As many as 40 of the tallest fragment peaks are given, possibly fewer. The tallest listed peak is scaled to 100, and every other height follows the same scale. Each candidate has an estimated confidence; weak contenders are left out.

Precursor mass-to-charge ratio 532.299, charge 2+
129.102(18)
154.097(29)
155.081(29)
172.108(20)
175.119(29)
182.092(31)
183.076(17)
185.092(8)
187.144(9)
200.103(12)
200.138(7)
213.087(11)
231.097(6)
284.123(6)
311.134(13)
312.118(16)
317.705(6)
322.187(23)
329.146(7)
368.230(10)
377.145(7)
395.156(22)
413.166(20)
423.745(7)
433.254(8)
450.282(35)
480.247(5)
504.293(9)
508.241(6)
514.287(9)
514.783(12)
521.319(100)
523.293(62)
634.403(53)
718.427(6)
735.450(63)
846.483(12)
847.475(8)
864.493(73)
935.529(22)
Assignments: 172.108 = a(2)+ | 175.119 = y(1)+ | 182.092 = b(2)-H2O+ | 183.076 = b(2)-NH3+ | 200.103 = b(2)+ | 200.138 = AK internal | 213.087 = ET-H2O internal | 231.097 = ET internal | 311.134 = b(3)-H2O+ | 312.118 = b(3)-NH3+ | 317.705 = y(5)++ | 322.187 = y(2)+ | 329.146 = b(3)+ | 368.230 = y(6)++ | 413.166 = b(4)-NH3+ | 423.745 = y(7)-H2O++ | 433.254 = y(3)-NH3+ | 450.282 = y(3)+ | 504.293 = y(4)-NH3+ | 521.319 = y(4)+ | 523.293 = parent-H2O++ | 634.403 = y(5)+ | 718.427 = y(6)-NH3+ | 735.450 = y(6)+ | 846.483 = y(7)-H2O+ | 864.493 = y(7)+ | 935.529 = y(8)+
Proposed sequence: QAETLAKFR
ID confidence: 99%
Modified residues: none
Molecular formula: C47H78N14O14
Matched intensity: 80%
Measured neutral mass: 1062.583 Da
Stretches of unproven order: none

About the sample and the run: The sample: run type: standard. Fragmented by HCD. Origin: chemical peptide synthesis.